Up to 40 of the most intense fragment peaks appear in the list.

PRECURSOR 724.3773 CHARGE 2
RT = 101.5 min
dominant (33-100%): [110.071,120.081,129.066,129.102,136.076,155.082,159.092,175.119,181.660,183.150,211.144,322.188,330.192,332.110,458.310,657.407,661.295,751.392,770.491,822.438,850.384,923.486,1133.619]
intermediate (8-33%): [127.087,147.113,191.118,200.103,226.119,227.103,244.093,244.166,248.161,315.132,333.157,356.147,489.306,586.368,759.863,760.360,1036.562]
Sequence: GAADPLTAFDQLTK (confidence 99%)
PTMs: none | Chemical formula: C64H102N16O22 | Theoretical neutral mass: 1446.7355 Da | Mass error: +3.2 ppm | Explained intensity: 32% | Backbone bonds with an ion: 10 of 13 | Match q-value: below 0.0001 | Neutral mass: 1446.740 Da | Residues whose order the peaks leave open: G1-A2, F9-D10, Q11-L12
Peak labels: 923.486 = y8; 120.081 = immonium F; 1133.619 = y10; 822.438 = y7; 129.102 = y1-H2O; 129.066 = b2; 751.392 = y6; 200.103 = b3; 315.132 = b4; 147.113 = y1; 248.161 = y2; 489.306 = y4; 1036.562 = y9

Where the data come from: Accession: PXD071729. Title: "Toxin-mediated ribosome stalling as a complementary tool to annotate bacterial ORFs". Species sampled: Mycobacterium tuberculosis H37Rv. The digestion used trypsin. The measurements were made on Orbitrap Eclipse.